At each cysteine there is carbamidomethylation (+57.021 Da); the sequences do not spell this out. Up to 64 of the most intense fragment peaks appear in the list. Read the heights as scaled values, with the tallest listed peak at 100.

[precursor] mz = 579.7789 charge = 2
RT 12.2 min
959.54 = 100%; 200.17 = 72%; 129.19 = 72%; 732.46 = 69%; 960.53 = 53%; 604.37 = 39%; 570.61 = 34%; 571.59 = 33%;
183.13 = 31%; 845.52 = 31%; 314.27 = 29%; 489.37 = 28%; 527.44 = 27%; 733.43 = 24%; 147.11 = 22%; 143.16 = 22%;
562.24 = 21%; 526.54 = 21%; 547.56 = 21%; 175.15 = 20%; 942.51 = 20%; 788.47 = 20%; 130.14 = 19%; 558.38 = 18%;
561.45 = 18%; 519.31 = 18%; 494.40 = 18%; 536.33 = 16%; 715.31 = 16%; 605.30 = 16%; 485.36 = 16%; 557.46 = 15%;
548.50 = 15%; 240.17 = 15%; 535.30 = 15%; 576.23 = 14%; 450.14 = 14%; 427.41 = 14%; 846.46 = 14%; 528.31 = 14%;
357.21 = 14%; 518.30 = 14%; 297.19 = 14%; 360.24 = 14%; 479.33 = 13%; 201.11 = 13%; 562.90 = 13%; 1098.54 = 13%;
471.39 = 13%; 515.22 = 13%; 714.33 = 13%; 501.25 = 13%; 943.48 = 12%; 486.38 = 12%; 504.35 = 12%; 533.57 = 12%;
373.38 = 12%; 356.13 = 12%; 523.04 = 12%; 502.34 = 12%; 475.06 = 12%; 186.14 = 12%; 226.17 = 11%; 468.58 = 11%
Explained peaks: y(1) at 175.15; b(2)-NH3 at 183.13; b(2) at 200.17; b(3)-NH3 at 297.19; b(3) at 314.27; y(3) at 360.24; b(4) at 427.41; y(4) at 489.37; prec-H2O^2 at 570.61; y(5) at 604.37; y(5) iso1 at 605.30; y(6) at 732.46; y(6) iso1 at 733.43; y(7) at 845.52; y(7) iso1 at 846.46; y(8)-NH3 at 942.51; y(8)-NH3 iso1 at 943.48; y(8) at 959.54; y(8) iso1 at 960.53
Best match: AQNLQDENAR (confidence 0.99)
Theoretical neutral mass: 1157.5425 Da
Bonds covered: 7 of 9
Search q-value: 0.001
Protein match: G domain-containing protein (A0A913XES7)
Position in protein: 62-71
Species: Exaiptasia diaphana
Order not fixed by the main ion series: A1-Q2, N8-A9

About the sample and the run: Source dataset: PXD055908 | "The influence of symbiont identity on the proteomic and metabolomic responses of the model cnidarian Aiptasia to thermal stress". The sample was prepared from Exaiptasia diaphana. Experimental condition: material: host tissue fraction (symbionts removed). The protease here was trypsin. The measurements used Orbitrap Fusion Lumos as the mass spectrometer and HCD for fragmentation. Low-resolution MS/MS; allow 0.5 m/z on fragment masses.